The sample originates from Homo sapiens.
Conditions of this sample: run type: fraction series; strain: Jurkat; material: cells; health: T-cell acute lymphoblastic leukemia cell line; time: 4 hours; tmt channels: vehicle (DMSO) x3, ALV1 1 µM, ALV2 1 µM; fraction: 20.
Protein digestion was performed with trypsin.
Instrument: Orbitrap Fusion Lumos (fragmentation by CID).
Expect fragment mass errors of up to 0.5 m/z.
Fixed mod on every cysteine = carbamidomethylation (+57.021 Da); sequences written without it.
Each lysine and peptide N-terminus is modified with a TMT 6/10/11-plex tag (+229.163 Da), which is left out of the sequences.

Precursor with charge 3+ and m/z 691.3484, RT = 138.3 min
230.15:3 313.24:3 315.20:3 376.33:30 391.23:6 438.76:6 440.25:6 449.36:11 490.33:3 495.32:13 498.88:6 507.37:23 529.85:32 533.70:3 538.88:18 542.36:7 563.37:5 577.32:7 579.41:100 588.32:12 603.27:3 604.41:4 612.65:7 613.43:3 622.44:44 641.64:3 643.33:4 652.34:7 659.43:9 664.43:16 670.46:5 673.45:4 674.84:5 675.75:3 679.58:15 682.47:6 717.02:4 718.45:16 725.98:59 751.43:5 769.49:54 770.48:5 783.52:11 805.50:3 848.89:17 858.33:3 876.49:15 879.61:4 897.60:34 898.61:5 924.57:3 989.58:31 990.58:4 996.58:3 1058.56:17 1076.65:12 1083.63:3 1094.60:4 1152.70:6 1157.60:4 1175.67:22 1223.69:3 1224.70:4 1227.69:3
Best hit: EDSEDALSVQFDMK
Reliability: 0.99
Modifications: only the fixed ones; Molecular formula: C83[13C]8H144N18[15N]2O32S; Calculated monoisotopic mass: 2071.0185 Da; Cleavages seen: 9 of 13; Protein: Synergin gamma (SYNRG, Q9UMZ2); Position in protein: 826-839; Stretches of unproven order: E1-D5
Identified fragments:
230.15 3 ?
313.24 3 ?
315.20 3 ?
376.33 30 y1
391.23 6 ?
438.76 6 ?
440.25 6 ?
449.36 11 y5^2
490.33 3 ?
495.32 13 b7^2
498.88 6 y6^2
507.37 23 y2
529.85 32 b8-H2O^2
533.70 3 ?
538.88 18 b8^2
542.36 7 y7^2
563.37 5 ?
577.32 7 ?
579.41 100 b9-H2O^2
588.32 12 b9^2
603.27 3 ?
604.41 4 y3-H2O
612.65 7 ?
613.43 3 ?
622.44 44 y3
641.64 3 ?
643.33 4 ?
652.34 7 ?
659.43 9 ?
664.43 16 ?
670.46 5 ?
673.45 4 ?
674.84 5 ?
675.75 3 ?
679.58 15 ?
682.47 6 ?
717.02 4 b11-H2O^2
718.45 16 ?
725.98 59 b11^2
751.43 5 y4-H2O
769.49 54 y4
770.48 5 y4 isotope
783.52 11 b12^2
805.50 3 b5
848.89 17 ?
858.33 3 ?
876.49 15 b6
879.61 4 y5-H2O
897.60 34 y5
898.61 5 y5 isotope
924.57 3 ?
989.58 31 b7
990.58 4 b7 isotope
996.58 3 y6
1058.56 17 b8-H2O
1076.65 12 b8
1083.63 3 y7
1094.60 4 ?
1152.70 6 ?
1157.60 4 b9-H2O
1175.67 22 b9
1223.69 3 ?
1224.70 4 ?
1227.69 3 ?